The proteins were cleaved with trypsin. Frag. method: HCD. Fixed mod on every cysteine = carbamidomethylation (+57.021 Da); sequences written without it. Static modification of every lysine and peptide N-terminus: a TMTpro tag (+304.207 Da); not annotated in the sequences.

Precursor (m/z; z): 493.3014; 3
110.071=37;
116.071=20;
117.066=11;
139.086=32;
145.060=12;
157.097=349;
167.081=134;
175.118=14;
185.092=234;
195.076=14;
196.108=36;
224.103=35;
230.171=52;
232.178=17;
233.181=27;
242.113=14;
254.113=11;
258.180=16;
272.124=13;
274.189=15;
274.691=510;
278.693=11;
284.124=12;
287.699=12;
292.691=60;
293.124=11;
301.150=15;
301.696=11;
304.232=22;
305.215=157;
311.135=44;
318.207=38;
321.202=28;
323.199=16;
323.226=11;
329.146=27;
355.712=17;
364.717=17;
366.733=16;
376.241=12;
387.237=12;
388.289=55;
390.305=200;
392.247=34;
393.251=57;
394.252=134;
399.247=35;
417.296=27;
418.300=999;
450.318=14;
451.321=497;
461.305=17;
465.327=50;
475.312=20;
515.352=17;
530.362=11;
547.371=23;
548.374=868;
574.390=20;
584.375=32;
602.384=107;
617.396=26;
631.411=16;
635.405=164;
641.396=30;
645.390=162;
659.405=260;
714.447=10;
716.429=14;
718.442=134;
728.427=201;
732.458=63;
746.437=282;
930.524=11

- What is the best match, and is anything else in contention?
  {"LPSGSPSPK": "confident, 99%"}

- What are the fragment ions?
  117.066 int(SG-CO) | 145.060 int(SG) | 157.097 int(PS-CO) | 167.081 int(PS-H2O) | 185.092 int(PS) | 224.103 int(PSG-H2O) | 242.113 int(PSG) | 254.113 int(SPS-H2O) | 272.124 int(SPS) | 274.691 y2²⁺ | 305.215 intact tag | 318.207 y3²⁺ | 329.146 int(PSGS) | 366.733 y4²⁺ | 390.305 a1 | 418.300 b1 | 451.321 y1 | 515.352 b2 | 530.362 y2-H2O | 548.374 y2 | 574.390 a3 | 584.375 b3-H2O | 602.384 b3 | 617.396 y3-H2O | 631.411 a4 | 635.405 y3 | 641.396 b4-H2O | 659.405 b4 | 714.447 y4-H2O | 718.442 a5 | 728.427 b5-H2O | 732.458 y4 | 746.437 b5 | 930.524 b7

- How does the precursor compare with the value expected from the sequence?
  Theoretical m/z = 493.3005, thus error = +1.8 ppm.

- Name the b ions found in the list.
  b1, b2, b3, b4, b5 and b7.

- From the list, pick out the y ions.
  y1, y2, y3 and y4.

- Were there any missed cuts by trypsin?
  No, none.